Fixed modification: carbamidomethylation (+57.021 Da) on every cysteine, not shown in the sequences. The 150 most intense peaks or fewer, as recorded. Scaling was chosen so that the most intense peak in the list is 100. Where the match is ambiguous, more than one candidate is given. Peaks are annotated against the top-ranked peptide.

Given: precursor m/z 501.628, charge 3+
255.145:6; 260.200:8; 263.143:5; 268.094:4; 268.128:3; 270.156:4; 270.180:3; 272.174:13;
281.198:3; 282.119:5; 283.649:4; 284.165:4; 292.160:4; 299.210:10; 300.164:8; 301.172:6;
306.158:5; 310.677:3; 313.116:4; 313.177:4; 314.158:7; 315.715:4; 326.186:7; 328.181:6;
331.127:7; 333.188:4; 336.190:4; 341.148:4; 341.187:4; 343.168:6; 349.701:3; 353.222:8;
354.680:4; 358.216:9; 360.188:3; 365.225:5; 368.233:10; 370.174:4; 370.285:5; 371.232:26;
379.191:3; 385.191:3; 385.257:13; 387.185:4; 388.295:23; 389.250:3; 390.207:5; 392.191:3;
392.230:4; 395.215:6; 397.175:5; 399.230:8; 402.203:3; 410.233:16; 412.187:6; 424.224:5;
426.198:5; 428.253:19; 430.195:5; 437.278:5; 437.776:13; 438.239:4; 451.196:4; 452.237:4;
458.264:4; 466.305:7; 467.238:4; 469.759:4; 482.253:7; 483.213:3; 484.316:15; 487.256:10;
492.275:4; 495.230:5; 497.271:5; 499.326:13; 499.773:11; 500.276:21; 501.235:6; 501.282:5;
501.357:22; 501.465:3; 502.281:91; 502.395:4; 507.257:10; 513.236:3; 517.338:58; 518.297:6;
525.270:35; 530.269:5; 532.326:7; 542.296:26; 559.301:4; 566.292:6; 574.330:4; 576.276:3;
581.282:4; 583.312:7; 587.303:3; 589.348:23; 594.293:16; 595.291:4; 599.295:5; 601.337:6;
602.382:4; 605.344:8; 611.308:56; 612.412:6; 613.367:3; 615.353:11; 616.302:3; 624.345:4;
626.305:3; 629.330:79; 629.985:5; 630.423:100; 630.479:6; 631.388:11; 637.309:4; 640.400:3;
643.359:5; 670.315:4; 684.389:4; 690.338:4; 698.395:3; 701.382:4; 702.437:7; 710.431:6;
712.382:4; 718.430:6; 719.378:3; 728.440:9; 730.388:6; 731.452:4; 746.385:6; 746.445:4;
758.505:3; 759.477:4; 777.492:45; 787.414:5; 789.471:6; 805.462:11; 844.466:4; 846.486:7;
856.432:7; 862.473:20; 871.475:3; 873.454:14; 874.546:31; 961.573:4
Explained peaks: 260.200 (y2), 388.295 (y3), 517.338 (y4), 630.423 (y5), 315.715 (y5++), 777.492 (y6), 389.250 (y6++), 874.546 (y7), 437.776 (y7++), 961.573 (y8), 299.210 (b3), 428.253 (b4), 542.296 (b5), 629.330 (b6), 873.454 (b8), 370.285 (y3-H2O), 499.326 (y4-H2O), 612.412 (y5-H2O), 759.477 (y6-H2O), 643.359 (y11-H2O++), 281.198 (b3-H2O), 525.270 (b5-NH3), 856.432 (b8-NH3), 601.337 (a6), 313.116 (ENS-H2O internal), 331.127 (ENS internal), 353.222 (LEK-H2O internal), 358.216 (PFL internal), 371.232 (LEK internal), 390.207 (FLE internal), 430.195 (VENS internal), 484.316 (LEKL internal), 487.256 (PFLE internal), 518.297 (FLEK internal), 615.353 (PFLEK internal), 728.440 (PFLEKL internal)
Peptide: KAVENSPFLEKLK
Chance of being right: 99%
Next best: none
PTMs: none | Elemental formula: C69H115N17O20 | Matched intensity: 45% | Precursor neutral mass: 1501.862 Da

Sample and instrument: Organism(s): Hordeum vulgare. Conditions of this sample: strain: Morex. Proteolysis was carried out with trypsin. Measurements were performed with maXis as the instrument.